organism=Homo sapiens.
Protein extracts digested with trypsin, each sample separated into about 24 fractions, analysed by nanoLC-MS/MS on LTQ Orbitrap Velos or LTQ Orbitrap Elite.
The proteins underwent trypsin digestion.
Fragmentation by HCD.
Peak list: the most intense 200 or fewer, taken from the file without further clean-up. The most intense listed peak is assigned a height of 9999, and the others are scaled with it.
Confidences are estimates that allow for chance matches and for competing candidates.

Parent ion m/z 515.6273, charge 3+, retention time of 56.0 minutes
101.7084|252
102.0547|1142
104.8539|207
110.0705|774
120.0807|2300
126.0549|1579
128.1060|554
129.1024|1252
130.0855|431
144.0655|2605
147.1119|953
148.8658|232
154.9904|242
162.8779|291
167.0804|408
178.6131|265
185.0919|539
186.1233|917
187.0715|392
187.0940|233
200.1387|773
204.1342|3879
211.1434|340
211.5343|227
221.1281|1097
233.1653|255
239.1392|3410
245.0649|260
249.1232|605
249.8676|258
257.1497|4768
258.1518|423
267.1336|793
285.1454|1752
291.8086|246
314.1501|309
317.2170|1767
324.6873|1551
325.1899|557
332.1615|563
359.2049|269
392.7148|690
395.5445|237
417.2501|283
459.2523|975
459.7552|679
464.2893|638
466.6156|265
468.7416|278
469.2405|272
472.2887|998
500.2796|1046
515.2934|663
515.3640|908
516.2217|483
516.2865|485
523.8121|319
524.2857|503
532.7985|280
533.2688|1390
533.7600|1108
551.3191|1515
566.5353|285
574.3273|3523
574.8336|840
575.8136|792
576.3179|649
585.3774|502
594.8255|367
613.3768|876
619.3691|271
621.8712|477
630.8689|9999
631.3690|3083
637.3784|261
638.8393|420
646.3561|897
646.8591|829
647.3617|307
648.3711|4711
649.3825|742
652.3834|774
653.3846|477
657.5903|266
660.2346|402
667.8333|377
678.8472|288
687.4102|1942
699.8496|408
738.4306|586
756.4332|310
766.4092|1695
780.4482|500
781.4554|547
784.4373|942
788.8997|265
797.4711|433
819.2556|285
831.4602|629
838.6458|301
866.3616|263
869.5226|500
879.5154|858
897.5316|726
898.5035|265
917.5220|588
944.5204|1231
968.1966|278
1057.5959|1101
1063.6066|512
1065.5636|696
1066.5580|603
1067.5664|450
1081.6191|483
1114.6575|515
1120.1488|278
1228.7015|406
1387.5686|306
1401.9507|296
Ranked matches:
* [Acetyl]-ELLTRELPSFLGK - 99%
Modifications: acetylation on the N-terminus
Chemical formula: C71H117N17O21
Theoretical neutral mass: 1543.8610 Da
Precursor mass error: -0.6 ppm
Protein: Protein S100-A4 (S100A4, P26447)
Protein positions: 36-48
Species: Homo sapiens
Order not fixed by the main ion series: R5-E6
Peak identities:
- 102.0547: imm E
- 120.0807: imm F
- 129.1024: y1-H2O
- 130.0855: y1-NH3
- 144.0655: a1
- 147.1119: y1
- 167.0804: int. PS-H2O
- 185.0919: int. PS
- 186.1233: y2-H2O
- 204.1342: y2
- 211.1434: int. LP
- 257.1497: a2
- 258.1518: a2 M+1
- 267.1336: b2-H2O
- 285.1454: b2
- 314.1501: int. PSF-H2O
- 317.2170: y3
- 324.6873: y6²⁺
- 325.1899: y6²⁺ M+1
- 332.1615: int. PSF
- 392.7148: b6²⁺
- 464.2893: y4
- 500.2796: int. LTRE
- 523.8121: y9²⁺
- 551.3191: y5
- 574.3273: y10²⁺
- 574.8336: y10²⁺ M+1
- 621.8712: y11-H2O²⁺
- 630.8689: y11²⁺
- 631.3690: y11²⁺ M+1
- 637.3784: b5-H2O
- 648.3711: y6
- 687.4102: y12²⁺
- 766.4092: b6-H2O